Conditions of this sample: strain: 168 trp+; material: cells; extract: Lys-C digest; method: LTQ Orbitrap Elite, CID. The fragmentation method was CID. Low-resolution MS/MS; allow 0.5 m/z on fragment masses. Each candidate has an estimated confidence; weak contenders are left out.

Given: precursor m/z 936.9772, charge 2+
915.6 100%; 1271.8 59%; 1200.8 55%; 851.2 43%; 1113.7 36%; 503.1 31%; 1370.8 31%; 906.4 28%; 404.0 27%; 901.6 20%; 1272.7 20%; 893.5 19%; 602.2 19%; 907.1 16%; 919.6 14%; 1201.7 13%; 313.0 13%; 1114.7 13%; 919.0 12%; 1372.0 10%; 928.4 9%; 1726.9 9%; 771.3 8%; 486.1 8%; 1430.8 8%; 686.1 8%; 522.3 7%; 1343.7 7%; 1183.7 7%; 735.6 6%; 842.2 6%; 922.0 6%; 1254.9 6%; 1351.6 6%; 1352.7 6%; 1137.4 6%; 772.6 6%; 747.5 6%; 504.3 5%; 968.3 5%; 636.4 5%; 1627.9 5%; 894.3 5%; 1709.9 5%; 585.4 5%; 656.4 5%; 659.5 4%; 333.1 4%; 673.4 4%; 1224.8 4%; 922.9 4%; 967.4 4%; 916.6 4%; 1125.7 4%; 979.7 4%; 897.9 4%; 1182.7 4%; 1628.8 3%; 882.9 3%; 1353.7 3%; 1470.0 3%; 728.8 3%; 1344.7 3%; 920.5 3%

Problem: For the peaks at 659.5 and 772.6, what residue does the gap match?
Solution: The distance between the peaks is 113.1, which fits the residue mass of leucine or isoleucine (L/I), 113.1.

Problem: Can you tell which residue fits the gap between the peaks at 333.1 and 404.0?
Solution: Measured gap 70.9 versus residue mass 71.0: a match to alanine (A).

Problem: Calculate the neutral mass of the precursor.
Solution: 1871.940 Da, from (m/z − 1.00728) × 2.

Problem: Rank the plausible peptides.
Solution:
* [Carbamyl]-EC[Carbamidomethyl]AVVASPDEIRGSIVK, highly likely

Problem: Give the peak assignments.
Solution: 333.1 is b2, 404.0 is b3, 503.1 is b4, 504.3 is b4 13C, 602.2 is b5, 636.4 is y12(2+), 659.5 is y6, 673.4 is b6, 735.6 is y14(2+), 771.3 is y15(2+), 772.6 is y7, 851.2 is y16(2+), 901.6 is y8, 1113.7 is y10, 1114.7 is y10 13C, 1182.7 is y11-18, 1183.7 is y11-17, 1200.8 is y11, 1201.7 is y11 13C, 1271.8 is y12, 1272.7 is y12 13C, 1370.8 is y13, 1372.0 is y13 13C, 1470.0 is y14, 1627.9 is b15, 1628.8 is b15 13C, 1709.9 is b16-17, 1726.9 is b16

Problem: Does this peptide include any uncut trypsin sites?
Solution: 1, on the C-terminal side of R12.

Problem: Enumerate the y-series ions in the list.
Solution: y6, y7, y8, y10, y11, y12, y13, y14, y15 and y16.

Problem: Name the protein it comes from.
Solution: Uncharacterized acyl--CoA ligase YtcI (ytcI, C0SPB0), residues 445 to 461.

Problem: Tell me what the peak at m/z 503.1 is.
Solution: Peak at m/z 503.1, assigned b4: the first 4 residues (ECAV), charge 1+.